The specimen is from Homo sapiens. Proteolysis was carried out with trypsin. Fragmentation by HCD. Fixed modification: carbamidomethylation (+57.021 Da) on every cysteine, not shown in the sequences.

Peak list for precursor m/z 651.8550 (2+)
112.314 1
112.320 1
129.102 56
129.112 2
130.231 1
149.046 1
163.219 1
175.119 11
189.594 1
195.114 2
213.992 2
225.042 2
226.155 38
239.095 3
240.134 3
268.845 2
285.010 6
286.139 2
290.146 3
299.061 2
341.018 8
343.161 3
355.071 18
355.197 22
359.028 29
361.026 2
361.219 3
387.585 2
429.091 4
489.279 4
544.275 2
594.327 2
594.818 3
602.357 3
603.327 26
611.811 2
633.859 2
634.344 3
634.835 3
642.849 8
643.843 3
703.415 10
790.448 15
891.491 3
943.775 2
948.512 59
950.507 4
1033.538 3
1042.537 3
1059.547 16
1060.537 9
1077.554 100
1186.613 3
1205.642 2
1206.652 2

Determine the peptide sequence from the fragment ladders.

Since the precursor at m/z 651.8550 has charge 2+, its neutral mass is 1301.695 Da.

The y series is read from the C-terminus and starts from water plus a proton (19.018):
y1 175.119: +156.101 = R
y3 361.219: +186.100 = maybe S + V; order not shown
y4 489.279: +128.060 = Q
y5 602.357: +113.078 = L/I
y6 703.415: +101.058 = T
y7 790.448: +87.033 = S
y8 891.491: +101.043 = T
y9 948.512: +57.021 = G
y10 1077.554: +129.042 = E
y11 1205.642: +128.088 = K
Delta mass, final y ion to intact peptide (MH+): 97.06 = P

b ions in order from the N-terminus, measured from a proton (1.007):
b2 226.155: +225.148 = maybe K + P; order not shown
b3 355.197: +129.042 = E

These singly charged ions give only part of the sequence: PKEGTSTLQ(186.100 Da)R. L stands for leucine or isoleucine, which have the same mass.

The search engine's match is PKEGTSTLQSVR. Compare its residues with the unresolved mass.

SV accounts for the 186.100 gap (calc. 186.100).
Calculated mass 1301.694 Da; observed 1301.695 Da.

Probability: 0.99
Assigned peaks: 175.119 (y(1)), 361.219 (y(3)), 489.279 (y(4)), 602.357 (y(5)), 703.415 (y(6)), 790.448 (y(7)), 891.491 (y(8)), 948.512 (y(9)), 1077.554 (y(10)), 1205.642 (y(11)), 603.327 (y(11)++), 226.155 (b(2)), 355.197 (b(3)), 1059.547 (y(10)-H2O), 1060.537 (y(10)-NH3), 594.327 (y(11)-H2O++), 594.818 (y(11)-NH3++), 642.849 (p-H2O++), 129.112 (imm. R), 1206.652 (y(11) isotope)